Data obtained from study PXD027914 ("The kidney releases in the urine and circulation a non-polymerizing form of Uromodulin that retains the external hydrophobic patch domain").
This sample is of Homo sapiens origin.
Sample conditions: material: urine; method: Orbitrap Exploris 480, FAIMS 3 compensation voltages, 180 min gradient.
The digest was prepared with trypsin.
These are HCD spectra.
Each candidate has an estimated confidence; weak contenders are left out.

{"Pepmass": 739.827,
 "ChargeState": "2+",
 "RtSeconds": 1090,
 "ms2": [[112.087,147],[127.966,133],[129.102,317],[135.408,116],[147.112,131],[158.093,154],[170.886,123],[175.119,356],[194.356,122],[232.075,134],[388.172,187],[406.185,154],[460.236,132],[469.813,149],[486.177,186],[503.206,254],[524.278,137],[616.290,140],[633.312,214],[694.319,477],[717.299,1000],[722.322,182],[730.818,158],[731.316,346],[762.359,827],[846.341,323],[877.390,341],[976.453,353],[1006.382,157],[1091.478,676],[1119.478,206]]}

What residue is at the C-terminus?
R, arginine.

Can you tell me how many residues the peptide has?
Residue count: 12.

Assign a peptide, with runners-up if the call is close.
AC[+57.0215]RDVDEC[+57.0215]LQGR
Confidence in the match: confident

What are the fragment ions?
717.299,b6+
762.359,y6+
1091.478,y9+
175.119,y1+
976.453,y8+
731.316,precursor-NH3++
877.390,y7+
846.341,b7+
503.206,b4+
633.312,y5+
1119.478,b9+
388.172,b3+
486.177,b4-NH3+
730.818,precursor-H2O++
1006.382,b8+
158.093,y1-NH3+
112.087,imm(R-NH3)
616.290,y5-NH3+
232.075,b2+